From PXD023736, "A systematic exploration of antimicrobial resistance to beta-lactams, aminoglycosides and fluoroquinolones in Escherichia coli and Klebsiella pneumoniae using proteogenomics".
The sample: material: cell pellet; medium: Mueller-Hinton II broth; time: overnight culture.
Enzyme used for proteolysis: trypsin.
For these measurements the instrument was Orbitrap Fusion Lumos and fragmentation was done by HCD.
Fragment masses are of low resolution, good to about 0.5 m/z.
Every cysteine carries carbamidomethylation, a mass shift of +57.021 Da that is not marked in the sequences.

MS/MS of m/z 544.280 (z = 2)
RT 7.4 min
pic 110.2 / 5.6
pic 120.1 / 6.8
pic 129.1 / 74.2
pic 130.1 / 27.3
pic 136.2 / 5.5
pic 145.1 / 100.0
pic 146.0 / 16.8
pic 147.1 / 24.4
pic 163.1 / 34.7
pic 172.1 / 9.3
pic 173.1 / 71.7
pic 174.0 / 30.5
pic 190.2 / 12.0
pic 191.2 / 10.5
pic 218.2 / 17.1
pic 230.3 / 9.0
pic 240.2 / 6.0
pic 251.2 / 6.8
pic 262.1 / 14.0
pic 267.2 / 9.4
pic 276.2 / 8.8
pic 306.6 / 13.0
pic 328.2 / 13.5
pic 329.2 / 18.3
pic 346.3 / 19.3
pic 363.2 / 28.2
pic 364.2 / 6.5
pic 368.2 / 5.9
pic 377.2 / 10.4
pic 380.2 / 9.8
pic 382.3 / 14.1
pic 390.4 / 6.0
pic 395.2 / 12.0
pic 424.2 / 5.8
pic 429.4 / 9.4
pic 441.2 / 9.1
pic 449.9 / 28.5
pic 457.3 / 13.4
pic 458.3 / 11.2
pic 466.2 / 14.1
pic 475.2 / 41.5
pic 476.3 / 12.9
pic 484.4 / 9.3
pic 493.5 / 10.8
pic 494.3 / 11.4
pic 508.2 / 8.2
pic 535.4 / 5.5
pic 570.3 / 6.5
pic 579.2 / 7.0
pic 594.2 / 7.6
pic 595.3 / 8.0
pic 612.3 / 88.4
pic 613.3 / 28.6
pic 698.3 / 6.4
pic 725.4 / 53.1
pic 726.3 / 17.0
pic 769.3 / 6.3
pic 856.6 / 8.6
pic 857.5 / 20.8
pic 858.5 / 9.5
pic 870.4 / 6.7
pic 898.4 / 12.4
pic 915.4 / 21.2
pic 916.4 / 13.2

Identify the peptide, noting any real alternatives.
- TAW(kyn)IHEQAK	90%

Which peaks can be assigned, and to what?
y1 at 147.1, y2 at 218.2, y3 at 346.3, y4 at 475.2, y5 at 612.3, y5(2+) at 306.6, y6 at 725.4, y7 at 915.4, b2 at 173.1, b3 at 363.2, b7 at 870.4, y1-18 at 129.1, y3-18 at 328.2, y3-17 at 329.2, y5-18 at 594.2, y7-17 at 898.4, a2 at 145.1, precursor-18(2+) at 535.4, Imm-H at 110.2, b3 isotope at 364.2, y6 isotope at 726.3, y7 isotope at 916.4

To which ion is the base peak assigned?
Ion: a2. m/z: 145.1. Corresponds to the first 2 residues (TA), charge 1+, minus CO.

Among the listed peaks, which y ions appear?
y1, y2, y3, y4, y5, y6 and y7.

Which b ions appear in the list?
b2, b3 and b7.